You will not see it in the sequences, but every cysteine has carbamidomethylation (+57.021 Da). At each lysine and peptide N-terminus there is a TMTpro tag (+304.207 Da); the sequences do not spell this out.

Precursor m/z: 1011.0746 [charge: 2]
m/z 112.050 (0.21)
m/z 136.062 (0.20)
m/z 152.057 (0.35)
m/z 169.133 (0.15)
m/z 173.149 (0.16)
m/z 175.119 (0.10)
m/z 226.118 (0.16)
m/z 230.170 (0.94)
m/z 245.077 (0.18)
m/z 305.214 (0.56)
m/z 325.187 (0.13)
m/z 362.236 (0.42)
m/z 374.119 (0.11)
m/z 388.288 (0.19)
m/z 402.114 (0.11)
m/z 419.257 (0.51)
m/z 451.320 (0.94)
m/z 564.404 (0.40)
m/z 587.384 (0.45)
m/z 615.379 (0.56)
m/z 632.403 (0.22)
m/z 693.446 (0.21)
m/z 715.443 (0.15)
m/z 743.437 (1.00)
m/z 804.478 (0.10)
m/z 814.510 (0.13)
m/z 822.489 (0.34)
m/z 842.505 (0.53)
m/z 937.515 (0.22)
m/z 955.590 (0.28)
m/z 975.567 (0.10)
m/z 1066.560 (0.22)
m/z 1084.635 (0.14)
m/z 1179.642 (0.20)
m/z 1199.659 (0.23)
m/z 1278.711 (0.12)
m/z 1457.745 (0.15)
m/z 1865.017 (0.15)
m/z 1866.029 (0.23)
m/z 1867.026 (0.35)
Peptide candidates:
1. GGPVQVLEDEELK (almost certain, 99%)
Modifications: only the fixed ones
Formula: C77[13C]14H151N17[15N]4O29
Calculated mass: 2020.1338 Da
Error: +0.4 ppm
Intensity explained: 69%
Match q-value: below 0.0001
From protein: Methanethiol oxidase (SELENBP1, Q13228)
Location: 358-370
Labelled peaks:
451.320	y1
564.404	y2
693.446	y3
822.489	y4
937.515	y5
1066.560	y6
1179.642	y7
1278.711	y8
362.236	b1
419.257	b2
615.379	b4
743.437	b5
842.505	b6
955.590	b7
1084.635	b8
1199.659	b9
1457.745	b11
804.478	y4-H2O
587.384	a4
715.443	a5
814.510	a6
245.077	int. ED
325.187	int. PVQ
374.119	int. EDE
305.214	tag ion

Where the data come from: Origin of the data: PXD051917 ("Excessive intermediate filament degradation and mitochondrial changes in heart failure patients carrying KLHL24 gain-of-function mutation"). Sample from Homo sapiens. Protein digestion was performed with trypsin. Fragment spectra were generated by HCD and measured on Orbitrap Exploris 480.